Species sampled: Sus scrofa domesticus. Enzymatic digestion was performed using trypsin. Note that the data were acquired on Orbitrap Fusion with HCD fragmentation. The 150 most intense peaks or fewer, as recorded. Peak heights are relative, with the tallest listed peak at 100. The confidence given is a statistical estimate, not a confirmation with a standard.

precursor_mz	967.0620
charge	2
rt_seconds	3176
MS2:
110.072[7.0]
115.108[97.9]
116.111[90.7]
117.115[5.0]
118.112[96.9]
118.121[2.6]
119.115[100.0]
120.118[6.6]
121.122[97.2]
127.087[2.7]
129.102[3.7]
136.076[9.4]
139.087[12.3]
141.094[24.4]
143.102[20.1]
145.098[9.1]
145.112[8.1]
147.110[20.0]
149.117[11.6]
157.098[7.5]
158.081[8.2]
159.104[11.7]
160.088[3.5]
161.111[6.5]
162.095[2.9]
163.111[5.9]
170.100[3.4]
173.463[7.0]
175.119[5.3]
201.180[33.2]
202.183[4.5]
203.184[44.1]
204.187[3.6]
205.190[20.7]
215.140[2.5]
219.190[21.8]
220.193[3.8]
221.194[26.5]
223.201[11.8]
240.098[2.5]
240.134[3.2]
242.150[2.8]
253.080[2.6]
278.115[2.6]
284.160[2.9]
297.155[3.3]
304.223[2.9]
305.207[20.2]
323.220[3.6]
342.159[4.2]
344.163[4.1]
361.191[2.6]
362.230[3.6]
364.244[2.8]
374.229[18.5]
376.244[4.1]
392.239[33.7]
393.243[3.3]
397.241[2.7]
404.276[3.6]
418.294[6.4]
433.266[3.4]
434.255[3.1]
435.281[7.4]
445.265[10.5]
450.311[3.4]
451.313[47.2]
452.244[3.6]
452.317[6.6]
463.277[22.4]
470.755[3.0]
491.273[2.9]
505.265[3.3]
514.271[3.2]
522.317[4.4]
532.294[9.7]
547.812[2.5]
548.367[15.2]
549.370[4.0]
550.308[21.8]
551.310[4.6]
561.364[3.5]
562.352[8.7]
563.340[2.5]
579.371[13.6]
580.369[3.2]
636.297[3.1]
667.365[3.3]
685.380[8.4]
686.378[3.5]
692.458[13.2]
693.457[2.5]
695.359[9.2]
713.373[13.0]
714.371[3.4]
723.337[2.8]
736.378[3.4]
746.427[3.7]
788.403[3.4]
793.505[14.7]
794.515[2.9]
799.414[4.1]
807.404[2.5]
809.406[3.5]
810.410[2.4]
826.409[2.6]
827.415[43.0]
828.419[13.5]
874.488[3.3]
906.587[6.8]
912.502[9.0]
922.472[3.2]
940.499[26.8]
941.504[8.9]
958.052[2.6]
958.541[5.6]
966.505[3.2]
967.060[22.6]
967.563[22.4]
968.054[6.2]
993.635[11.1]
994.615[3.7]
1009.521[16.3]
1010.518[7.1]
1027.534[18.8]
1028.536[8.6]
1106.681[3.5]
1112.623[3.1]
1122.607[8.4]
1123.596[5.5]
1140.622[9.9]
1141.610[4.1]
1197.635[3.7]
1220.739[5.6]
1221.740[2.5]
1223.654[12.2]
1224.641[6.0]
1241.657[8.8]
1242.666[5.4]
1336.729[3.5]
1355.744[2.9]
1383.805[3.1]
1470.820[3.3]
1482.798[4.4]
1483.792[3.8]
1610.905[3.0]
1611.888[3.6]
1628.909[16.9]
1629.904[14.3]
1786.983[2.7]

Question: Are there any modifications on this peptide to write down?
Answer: Reportable modification: yes; an iTRAQ 8-plex tag on the N-terminus and an iTRAQ 8-plex tag on K12.

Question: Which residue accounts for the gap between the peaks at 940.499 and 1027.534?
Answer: Measured gap 87.035 versus residue mass 87.032: a match to serine (S).

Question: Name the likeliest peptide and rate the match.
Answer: [+304.2054]-SASYNLSLTLQK[+304.2054] (prob. 0.99)

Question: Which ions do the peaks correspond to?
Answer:
m/z 115.108: tag reporter
m/z 116.111: tag reporter
m/z 117.115: tag reporter
m/z 118.112: tag reporter
m/z 118.121: tag reporter
m/z 119.115: tag reporter
m/z 120.118: tag reporter
m/z 121.122: tag reporter
m/z 136.076: imm. Y
m/z 242.150: int LQ
m/z 364.244: a1
m/z 392.239: b1
m/z 393.243: b1 M+1
m/z 435.281: a2
m/z 445.265: b2-H2O
m/z 451.313: y1
m/z 452.317: y1 M+1
m/z 463.277: b2
m/z 522.317: a3
m/z 532.294: b3-H2O
m/z 550.308: b3
m/z 551.310: b3 M+1
m/z 561.364: y2-H2O
m/z 562.352: y2-NH3
m/z 579.371: y2
m/z 580.369: y2 M+1
m/z 685.380: a4
m/z 686.378: a4 M+1
m/z 692.458: y3
m/z 693.457: y3 M+1
m/z 695.359: b4-H2O
m/z 713.373: b4
m/z 714.371: b4 M+1
m/z 793.505: y4
m/z 794.515: y4 M+1
m/z 799.414: a5
m/z 809.406: b5-H2O
m/z 810.410: b5-H2O M+1
m/z 827.415: b5
m/z 828.419: b5 M+1
m/z 906.587: y5
m/z 912.502: a6
m/z 922.472: b6-H2O
m/z 940.499: b6
m/z 941.504: b6 M+1
m/z 958.052: precursor-H2O^2
m/z 958.541: precursor-NH3^2
m/z 967.060: precursor^2
m/z 967.563: precursor^2 M+1
m/z 993.635: y6
m/z 1009.521: b7-H2O
m/z 1010.518: b7-H2O M+1
m/z 1027.534: b7
m/z 1028.536: b7 M+1
m/z 1106.681: y7
m/z 1112.623: a8
m/z 1122.607: b8-H2O
m/z 1123.596: b8-NH3
m/z 1140.622: b8
m/z 1220.739: y8
m/z 1221.740: y8 M+1
m/z 1223.654: b9-H2O
m/z 1224.641: b9-NH3
m/z 1241.657: b9
m/z 1242.666: b9 M+1
m/z 1336.729: b10-H2O
m/z 1383.805: y9
m/z 1470.820: y10
m/z 1482.798: b11
m/z 1483.792: b11 M+1

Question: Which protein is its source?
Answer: LIM domain binding 3 (LDB3, A0A8D1NJ73), residues 71 to 82; number of other genes with the same peptide: 11.

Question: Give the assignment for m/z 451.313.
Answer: The peak at m/z 451.313 comes from y1, that is, the last residue (K), charge 1+.